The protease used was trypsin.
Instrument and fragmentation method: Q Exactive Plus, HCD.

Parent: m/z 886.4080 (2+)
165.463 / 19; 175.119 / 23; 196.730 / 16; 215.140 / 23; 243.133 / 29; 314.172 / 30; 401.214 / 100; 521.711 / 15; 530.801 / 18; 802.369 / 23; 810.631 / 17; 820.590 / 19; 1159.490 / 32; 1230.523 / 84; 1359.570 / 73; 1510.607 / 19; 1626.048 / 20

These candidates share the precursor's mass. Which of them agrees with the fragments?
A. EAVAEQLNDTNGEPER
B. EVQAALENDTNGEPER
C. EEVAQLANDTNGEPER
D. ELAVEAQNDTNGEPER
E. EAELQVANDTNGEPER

Candidate D.

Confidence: confident
Matched peaks: y1 175.119, a2 215.140, b2 243.133, b3 314.172, y3 401.214, y7 802.369, y10 1159.490, y11 1230.523, y12 1359.570